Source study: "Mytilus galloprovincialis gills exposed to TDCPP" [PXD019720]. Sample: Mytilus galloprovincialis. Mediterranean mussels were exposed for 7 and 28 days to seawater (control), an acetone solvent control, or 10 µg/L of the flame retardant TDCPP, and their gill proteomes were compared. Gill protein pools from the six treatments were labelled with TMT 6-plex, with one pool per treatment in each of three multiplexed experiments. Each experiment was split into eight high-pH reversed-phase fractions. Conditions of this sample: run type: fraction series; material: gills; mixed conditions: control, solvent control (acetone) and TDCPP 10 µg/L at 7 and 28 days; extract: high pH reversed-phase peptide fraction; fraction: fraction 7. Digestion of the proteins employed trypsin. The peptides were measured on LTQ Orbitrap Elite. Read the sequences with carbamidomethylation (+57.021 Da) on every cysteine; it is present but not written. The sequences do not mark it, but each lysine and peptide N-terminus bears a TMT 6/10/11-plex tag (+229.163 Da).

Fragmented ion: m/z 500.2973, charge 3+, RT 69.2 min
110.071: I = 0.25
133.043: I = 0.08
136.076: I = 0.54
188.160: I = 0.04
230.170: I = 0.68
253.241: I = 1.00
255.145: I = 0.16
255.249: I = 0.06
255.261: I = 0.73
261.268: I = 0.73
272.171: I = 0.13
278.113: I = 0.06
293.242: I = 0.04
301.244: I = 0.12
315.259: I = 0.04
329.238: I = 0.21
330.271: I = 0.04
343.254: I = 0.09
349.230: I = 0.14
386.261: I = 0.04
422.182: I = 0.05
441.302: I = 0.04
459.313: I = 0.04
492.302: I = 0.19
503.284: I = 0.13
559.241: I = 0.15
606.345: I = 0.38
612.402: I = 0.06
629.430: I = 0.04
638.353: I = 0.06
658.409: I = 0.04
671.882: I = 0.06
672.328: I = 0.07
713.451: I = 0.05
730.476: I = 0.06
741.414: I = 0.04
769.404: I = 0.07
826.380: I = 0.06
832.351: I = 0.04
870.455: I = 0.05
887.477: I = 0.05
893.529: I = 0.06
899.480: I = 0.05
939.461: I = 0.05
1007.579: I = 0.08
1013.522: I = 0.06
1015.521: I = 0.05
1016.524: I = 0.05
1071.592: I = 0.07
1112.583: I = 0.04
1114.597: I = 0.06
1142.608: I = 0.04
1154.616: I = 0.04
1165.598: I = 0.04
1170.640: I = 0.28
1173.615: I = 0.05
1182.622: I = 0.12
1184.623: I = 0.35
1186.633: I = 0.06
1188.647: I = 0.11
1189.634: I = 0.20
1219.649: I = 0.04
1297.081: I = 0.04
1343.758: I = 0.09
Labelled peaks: 272.171 y2 +PR; 629.430 y3 +K; 730.476 y4 +T; 893.529 y5 +Y; 1007.579 y6 +N; 1170.640 y7 +Y; 329.238 b1 +V; 492.302 b2 +Y; 606.345 b3 +N; 769.404 b4 +Y; 870.455 b5 +T; 255.145 y2-NH3; 612.402 y3-NH3; 713.451 y4-NH3; 301.244 a1; 741.414 a4; 136.076 Imm-Y; 230.170 intact tag
Putative peptide: VYNYTKPR
How sure: 99%
Other possibilities: -
Elemental formula: C64[13C]8H113N15[15N]2O17 | Calculated mass: 1497.8709 Da | Bonds covered: 6 of 7 | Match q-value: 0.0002 | Organism: Mytilus galloprovincialis | Observed mass: 1497.870 Da | Residues the ladder does not order: P7-R8